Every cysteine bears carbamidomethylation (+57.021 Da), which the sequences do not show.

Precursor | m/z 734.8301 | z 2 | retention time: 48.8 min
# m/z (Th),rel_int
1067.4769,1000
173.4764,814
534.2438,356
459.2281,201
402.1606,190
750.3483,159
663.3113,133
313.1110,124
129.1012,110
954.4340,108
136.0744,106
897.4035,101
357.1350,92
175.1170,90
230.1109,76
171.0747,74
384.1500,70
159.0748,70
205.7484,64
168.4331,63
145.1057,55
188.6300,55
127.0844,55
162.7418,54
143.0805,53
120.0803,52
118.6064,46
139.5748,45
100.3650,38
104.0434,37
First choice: GDTGAP[Oxidation]GFSGFP[Oxidation]GNR
ID confidence: leaning, 75%
Fragment ions: [(120.0803, "imm F"), (143.0805, "P[Oxidation]G-28 internal"), (159.0748, "TG internal"), (171.0747, "P[Oxidation]G internal"), (175.1170, "y1"), (230.1109, "TGA internal"), (313.1110, "b4-18"), (384.1500, "b5-18"), (402.1606, "b5"), (459.2281, "y4"), (534.2438, "y10^2"), (663.3113, "y6"), (750.3483, "y7"), (897.4035, "y8"), (954.4340, "y9"), (1067.4769, "y10")]

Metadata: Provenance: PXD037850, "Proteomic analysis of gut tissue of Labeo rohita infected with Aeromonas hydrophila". The biological source of the sample is Labeo rohita. Experimental condition: material: intestine tissue; treatment: vehicle (PBS injection); time: 48 hours post infection. The digestion used trypsin. Instrument = Orbitrap Fusion; fragmentation = HCD.